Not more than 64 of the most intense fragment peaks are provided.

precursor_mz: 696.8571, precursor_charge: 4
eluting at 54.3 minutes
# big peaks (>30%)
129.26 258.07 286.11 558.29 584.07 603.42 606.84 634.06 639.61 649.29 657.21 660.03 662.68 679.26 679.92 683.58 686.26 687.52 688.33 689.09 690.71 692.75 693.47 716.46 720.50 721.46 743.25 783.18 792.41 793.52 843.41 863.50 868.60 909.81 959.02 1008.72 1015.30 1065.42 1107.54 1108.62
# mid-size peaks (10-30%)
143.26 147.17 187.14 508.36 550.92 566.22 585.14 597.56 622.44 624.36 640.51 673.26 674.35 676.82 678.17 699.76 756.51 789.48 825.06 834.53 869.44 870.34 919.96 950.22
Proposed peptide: [Carbamyl]-RGDADVVLVHDRPAEDKFVAEGFAK (very low)
Peak annotations:
129.26 → b2++ or y1-H2O
147.17 → y1
558.29 → b5
622.44 → y6
657.21 → b6
692.75 → precursor-H2O++++
721.46 → y7
743.25 → y20+++
756.51 → b7
783.18 → y14++
868.60 → y8
1015.30 → y18++

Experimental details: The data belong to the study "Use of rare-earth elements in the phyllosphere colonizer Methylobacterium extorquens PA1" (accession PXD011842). This sample is of Methylorubrum extorquens PA1 origin. Conditions of this sample: strain: PA1; material: bacterial cells; setting: in planta (Arabidopsis thaliana phyllosphere). Proteolysis: trypsin. Spectra were acquired by HCD fragmentation; the instrument was Orbitrap Fusion. MS2 resolution: low (0.5 m/z tolerance).